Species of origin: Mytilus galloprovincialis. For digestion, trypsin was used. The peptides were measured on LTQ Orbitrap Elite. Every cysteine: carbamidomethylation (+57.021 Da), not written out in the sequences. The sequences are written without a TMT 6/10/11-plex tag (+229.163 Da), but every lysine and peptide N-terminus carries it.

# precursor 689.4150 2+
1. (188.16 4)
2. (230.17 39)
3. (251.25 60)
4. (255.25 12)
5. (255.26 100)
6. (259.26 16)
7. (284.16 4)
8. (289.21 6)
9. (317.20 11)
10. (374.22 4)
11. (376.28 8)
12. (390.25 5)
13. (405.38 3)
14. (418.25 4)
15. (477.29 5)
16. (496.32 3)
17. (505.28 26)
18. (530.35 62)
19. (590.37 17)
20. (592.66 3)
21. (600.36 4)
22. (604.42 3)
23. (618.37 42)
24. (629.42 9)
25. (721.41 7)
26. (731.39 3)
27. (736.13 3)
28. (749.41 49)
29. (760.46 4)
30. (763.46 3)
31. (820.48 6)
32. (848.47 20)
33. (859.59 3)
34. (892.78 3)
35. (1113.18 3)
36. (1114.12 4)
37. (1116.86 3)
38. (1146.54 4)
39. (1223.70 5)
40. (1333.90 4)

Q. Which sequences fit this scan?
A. STSLMVPGK, very high, 99%

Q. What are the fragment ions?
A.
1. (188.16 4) [unknown]
2. (230.17 39) [cleaved tag]
3. (251.25 60) [unknown]
4. (255.25 12) [unknown]
5. (255.26 100) [unknown]
6. (259.26 16) [unknown]
7. (284.16 4) [unknown]
8. (289.21 6) [a1]
9. (317.20 11) [b1]
10. (374.22 4) [unknown]
11. (376.28 8) [y1]
12. (390.25 5) [a2]
13. (405.38 3) [unknown]
14. (418.25 4) [b2]
15. (477.29 5) [a3]
16. (496.32 3) [unknown]
17. (505.28 26) [b3]
18. (530.35 62) [y3]
19. (590.37 17) [a4]
20. (592.66 3) [unknown]
21. (600.36 4) [b4-18]
22. (604.42 3) [unknown]
23. (618.37 42) [b4]
24. (629.42 9) [y4]
25. (721.41 7) [a5]
26. (731.39 3) [b5-18]
27. (736.13 3) [unknown]
28. (749.41 49) [b5]
29. (760.46 4) [y5]
30. (763.46 3) [unknown]
31. (820.48 6) [a6]
32. (848.47 20) [b6]
33. (859.59 3) [unknown]
34. (892.78 3) [unknown]
35. (1113.18 3) [unknown]
36. (1114.12 4) [unknown]
37. (1116.86 3) [unknown]
38. (1146.54 4) [unknown]
39. (1223.70 5) [unknown]
40. (1333.90 4) [unknown]

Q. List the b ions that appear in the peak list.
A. b1, b2, b3, b4, b5 and b6.

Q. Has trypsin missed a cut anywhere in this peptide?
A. The peptide contains none.

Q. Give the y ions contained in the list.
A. y1, y3, y4 and y5.

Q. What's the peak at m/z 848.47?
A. m/z: 848.47 | Ion: b6 | Description: the first 6 residues (STSLMV), charge 1+